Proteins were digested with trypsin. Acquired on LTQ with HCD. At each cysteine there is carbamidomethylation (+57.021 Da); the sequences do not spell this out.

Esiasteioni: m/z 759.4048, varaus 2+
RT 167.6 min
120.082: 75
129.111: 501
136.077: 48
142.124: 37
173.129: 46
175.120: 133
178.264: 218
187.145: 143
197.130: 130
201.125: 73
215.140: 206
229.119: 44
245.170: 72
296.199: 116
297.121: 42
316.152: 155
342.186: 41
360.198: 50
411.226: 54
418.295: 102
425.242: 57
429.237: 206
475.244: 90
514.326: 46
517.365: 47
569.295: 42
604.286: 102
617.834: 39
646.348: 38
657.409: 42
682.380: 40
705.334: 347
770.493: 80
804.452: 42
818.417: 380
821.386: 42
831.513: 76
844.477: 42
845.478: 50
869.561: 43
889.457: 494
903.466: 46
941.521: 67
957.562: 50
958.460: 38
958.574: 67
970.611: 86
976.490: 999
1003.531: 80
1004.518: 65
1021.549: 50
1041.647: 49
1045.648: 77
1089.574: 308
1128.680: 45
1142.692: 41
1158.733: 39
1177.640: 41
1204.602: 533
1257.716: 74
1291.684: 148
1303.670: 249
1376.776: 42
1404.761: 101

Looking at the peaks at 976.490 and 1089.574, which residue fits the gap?
Peak-to-peak difference 113.084; matches leucine or isoleucine (L/I), residue mass 113.084.

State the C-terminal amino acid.
It is arginine (R).

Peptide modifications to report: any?
None.

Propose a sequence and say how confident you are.
LTVDLSALTENWR
P(correct): 99%
Could also be: -

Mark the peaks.
int(TV-28) 173.129
y1 175.120
a2 187.145
b2-18 197.130
int(TV) 201.125
b2 215.140
int(DL) 229.119
b3-18 296.199
int(TVD) 316.152
b4-18 411.226
b4 429.237
y3 475.244
y4 604.286
b7-18 682.380
y5 705.334
y6 818.417
y7 889.457
y8 976.490
y9 1089.574
y10 1204.602
y11 1303.670

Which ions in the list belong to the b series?
b2 and b4.

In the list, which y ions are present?
y1, y3, y4, y5, y6, y7, y8, y9, y10 and y11.

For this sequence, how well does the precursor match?
+4.3 ppm, based on a calculated m/z of 759.4016.

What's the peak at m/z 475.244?
The ion y3 gives the peak at m/z 475.244; it corresponds to the last 3 residues (NWR), charge 1+.